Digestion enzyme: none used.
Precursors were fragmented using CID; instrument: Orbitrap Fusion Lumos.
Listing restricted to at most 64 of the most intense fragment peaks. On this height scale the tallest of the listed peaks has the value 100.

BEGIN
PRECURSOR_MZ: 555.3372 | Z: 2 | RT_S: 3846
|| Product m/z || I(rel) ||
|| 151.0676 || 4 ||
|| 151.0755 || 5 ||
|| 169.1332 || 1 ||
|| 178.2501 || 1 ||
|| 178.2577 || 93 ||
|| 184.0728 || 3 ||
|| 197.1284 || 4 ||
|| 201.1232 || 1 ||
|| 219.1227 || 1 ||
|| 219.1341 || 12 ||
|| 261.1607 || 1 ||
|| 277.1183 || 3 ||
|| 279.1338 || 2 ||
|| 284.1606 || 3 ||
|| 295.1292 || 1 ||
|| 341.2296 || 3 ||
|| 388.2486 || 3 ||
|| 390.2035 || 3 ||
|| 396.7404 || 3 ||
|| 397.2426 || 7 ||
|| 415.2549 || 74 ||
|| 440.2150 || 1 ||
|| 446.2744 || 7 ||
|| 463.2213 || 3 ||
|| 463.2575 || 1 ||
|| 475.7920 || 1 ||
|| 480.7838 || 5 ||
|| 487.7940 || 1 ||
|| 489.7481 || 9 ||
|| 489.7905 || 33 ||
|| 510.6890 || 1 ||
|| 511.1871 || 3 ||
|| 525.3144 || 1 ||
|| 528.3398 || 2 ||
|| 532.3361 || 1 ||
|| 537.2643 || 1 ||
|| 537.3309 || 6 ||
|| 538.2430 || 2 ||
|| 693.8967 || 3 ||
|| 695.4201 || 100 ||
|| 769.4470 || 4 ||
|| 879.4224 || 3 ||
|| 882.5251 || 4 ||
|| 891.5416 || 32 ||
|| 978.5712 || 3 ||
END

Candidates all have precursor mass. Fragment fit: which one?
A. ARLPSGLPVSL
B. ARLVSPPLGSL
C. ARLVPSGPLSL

Answer: A

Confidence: almost certain, 99%
Peaks accounted for: 169.13: PV-28 internal, 197.13: PV internal, 201.12: y2-18, 219.13: y2, 284.16: PVS internal, 341.23: b3, 396.74: b8^2, 397.24: y4-18, 415.25: y4, 446.27: b9^2, 480.78: b10-18^2, 489.79: b10^2, 525.31: b5, 528.34: y5, 695.42: b7, 769.45: y8, 882.53: y9, 891.54: b9, 978.57: b10